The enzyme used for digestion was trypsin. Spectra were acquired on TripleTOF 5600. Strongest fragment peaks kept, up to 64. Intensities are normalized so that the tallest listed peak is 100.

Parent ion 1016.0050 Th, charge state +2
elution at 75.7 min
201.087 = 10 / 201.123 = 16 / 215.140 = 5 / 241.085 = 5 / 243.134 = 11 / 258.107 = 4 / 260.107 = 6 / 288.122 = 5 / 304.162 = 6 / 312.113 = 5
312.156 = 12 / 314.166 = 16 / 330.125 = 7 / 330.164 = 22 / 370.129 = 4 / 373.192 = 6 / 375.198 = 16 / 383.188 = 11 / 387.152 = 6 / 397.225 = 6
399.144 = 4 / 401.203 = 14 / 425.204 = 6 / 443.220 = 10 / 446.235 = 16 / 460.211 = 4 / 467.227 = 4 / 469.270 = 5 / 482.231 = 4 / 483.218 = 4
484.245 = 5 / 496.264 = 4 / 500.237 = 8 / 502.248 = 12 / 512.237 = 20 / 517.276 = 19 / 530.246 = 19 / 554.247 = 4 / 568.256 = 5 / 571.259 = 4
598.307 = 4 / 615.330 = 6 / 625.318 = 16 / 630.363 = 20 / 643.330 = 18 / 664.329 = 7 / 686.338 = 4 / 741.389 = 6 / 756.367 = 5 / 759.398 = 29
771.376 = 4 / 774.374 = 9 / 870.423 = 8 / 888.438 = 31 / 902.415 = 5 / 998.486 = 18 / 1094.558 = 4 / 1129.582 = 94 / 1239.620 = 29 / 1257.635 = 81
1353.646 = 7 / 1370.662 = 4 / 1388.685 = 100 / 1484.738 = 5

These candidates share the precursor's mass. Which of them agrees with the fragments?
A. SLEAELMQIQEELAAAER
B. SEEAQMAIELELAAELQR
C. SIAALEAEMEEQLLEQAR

Chosen: A (SLEAELMQIQEELAAAER). b and y ions matched: 16 for A, 0 for B and 1 for C.

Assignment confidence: 99%
Marked peaks:
201.09  internal EA
201.12  b2
215.14  internal LE-CO
243.13  internal LE
258.11  internal QE
260.11  internal MQ
304.16  y2
312.16  b3-H2O
330.16  b3
373.19  internal LMQ
375.20  y3
383.19  b4-H2O
387.15  internal QEE
401.20  b4
446.24  y4
500.24  internal IQEE
502.25  a5
512.24  b5-H2O
517.28  y5
530.25  b5
615.33  a6
625.32  b6-H2O
630.36  y6
643.33  b6
686.34  y12-NH3++
741.39  y7-H2O
756.37  b7-H2O
759.40  y7
774.37  b7
870.42  y8-H2O
888.44  y8
998.49  b9-NH3
1129.58  y10
1239.62  y11-H2O
1257.64  y11
1370.66  y12-H2O
1388.69  y12
1484.74  y13-NH3